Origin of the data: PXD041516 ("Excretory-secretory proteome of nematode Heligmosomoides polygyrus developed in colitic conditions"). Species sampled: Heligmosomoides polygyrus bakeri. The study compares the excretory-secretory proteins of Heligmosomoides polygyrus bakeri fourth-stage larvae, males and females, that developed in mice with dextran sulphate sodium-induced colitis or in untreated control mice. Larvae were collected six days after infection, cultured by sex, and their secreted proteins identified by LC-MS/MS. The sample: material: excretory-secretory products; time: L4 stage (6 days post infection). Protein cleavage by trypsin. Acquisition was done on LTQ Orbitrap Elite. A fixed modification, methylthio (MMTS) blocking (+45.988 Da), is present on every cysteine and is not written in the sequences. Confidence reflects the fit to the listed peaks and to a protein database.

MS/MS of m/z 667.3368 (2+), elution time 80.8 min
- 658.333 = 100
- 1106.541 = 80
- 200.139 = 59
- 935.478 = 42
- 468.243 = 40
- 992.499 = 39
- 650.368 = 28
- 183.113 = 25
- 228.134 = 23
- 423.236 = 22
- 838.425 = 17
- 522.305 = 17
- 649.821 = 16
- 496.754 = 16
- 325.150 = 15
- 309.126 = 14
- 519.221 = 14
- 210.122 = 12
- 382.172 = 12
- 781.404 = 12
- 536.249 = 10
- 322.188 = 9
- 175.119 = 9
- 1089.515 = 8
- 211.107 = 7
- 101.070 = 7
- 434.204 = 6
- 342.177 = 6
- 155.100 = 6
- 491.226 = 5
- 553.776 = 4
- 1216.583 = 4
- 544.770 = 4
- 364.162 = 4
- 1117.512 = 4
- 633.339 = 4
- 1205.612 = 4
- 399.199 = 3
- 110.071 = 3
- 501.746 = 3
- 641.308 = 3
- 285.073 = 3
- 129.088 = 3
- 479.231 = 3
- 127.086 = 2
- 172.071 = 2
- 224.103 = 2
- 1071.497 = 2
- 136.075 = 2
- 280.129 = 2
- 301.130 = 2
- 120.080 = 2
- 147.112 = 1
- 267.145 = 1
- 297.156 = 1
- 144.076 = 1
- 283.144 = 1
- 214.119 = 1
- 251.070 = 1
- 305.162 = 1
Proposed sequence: QVNGPGMQVTFR
Reliability: 0.99
Close rivals: n/a
PTMs: none
Formula: C57H92N18O17S
Monoisotopic mass: 1332.6609 Da
Precursor error: -1.4 ppm
Matched intensity: 82%
Bond coverage: 11 of 11
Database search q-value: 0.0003
Annotated peaks:
| m/z | ion |
|---|---|
| 658.33 | precursor-H2O++ |
| 1106.54 | y10 |
| 200.14 | a2 |
| 935.48 | y8 |
| 468.24 | y8++ |
| 992.50 | y9 |
| 650.37 | y5 |
| 228.13 | b2 |
| 423.24 | y3 |
| 838.43 | y7 |
| 522.31 | y4 |
| 496.75 | y9++ |
| 325.15 | b3-NH3 |
| 210.12 | b2-H2O |
| 382.17 | b4-NH3 |
| 781.40 | y6 |
| 536.25 | b6-NH3 |
| 322.19 | y2 |
| 175.12 | y1 |
| 1089.52 | y10-NH3 |
| 211.11 | b2-NH3 |
| 101.07 | a1 |
| 342.18 | b3 |
| 553.78 | y10++ |
| 544.77 | y10-H2O++ |
| 633.34 | y5-NH3 |
| 1205.61 | y11 |
| 399.20 | b4 |
| 172.07 | int NG |
| 120.08 | immonium F |
| 144.08 | int NG-CO |
| 214.12 | int VN |
| 305.16 | y2-NH3 |